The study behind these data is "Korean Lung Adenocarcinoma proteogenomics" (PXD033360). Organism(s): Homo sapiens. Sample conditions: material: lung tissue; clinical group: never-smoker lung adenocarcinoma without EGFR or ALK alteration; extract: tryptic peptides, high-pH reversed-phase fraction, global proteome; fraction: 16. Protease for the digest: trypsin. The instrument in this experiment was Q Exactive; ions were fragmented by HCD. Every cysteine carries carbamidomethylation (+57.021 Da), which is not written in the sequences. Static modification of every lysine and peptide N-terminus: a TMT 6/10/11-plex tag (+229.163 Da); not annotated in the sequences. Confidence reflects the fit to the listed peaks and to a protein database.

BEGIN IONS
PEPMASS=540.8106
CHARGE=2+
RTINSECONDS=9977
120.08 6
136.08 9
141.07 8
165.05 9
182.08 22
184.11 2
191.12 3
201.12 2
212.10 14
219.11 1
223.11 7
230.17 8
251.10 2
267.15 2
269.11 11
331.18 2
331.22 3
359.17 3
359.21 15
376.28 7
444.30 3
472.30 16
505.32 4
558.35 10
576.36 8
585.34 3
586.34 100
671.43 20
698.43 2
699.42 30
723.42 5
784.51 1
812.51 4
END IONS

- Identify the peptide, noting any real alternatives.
  ELNIISY
Confidence: 99%

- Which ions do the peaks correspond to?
  - 136.08: immonium Y
- 182.08: y1
- 201.12: int(IS)
- 230.17: cleaved tag
- 251.10: y2-H2O
- 269.11: y2
- 331.22: a1
- 359.21: b1
- 444.30: a2
- 472.30: b2
- 558.35: a3
- 586.34: b3
- 671.43: a4
- 699.42: b4
- 784.51: a5
- 812.51: b5

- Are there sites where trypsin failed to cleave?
  No site was missed.